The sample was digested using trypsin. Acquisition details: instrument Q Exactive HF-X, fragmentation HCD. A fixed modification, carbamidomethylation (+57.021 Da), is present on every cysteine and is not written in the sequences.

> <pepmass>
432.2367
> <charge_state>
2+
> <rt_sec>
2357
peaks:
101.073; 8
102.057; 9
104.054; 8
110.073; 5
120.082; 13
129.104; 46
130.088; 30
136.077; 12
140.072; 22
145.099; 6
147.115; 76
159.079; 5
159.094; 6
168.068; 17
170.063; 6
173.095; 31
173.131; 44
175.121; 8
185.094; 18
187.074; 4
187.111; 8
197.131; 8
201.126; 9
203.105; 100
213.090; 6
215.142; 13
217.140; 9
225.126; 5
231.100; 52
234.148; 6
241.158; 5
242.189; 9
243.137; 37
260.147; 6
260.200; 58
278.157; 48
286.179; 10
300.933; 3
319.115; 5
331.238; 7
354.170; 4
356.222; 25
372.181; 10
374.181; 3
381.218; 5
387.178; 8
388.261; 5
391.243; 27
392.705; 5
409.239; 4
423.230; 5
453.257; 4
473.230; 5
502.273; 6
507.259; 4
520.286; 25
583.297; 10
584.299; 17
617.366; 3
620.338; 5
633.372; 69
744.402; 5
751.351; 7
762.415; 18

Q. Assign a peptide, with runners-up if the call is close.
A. TEIEIMK
Reliability: 99%

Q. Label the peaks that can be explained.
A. a(2) (203.11) | y(1) (147.12) | y(5) (633.37) | b(2) (231.10) | y(2) (278.16) | y(1)-H2O (129.10) | internal EI (243.14) | y(1)-NH3 (130.09) | y(3) (391.24) | internal IEI (356.22) | y(4) (520.29) | y(6) (762.42) | internal EI-CO (215.14) | internal EIE (372.18) | E immonium (102.06) | M immonium (104.05) | y(4)-H2O (502.27) | y(2)-H2O (260.15) | b(2)-H2O (213.09) | y(6)-H2O (744.40) | internal EI-H2O (225.13) | p-H2O++ (423.23) | b(4) (473.23) | internal EIE-H2O (354.17) | internal EIM (374.18)

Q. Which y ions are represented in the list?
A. y1, y2, y3, y4, y5 and y6.

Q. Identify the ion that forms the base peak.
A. m/z 203.105 = a(2); the first 2 residues (TE), charge 1+, minus CO.

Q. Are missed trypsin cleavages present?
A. No.

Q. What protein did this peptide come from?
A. Cell division protein FtsX (CKN69_00345, A0A5F0MY83, Carnobacterium divergens), residues 199 to 205; number of other genes with the same peptide: 2.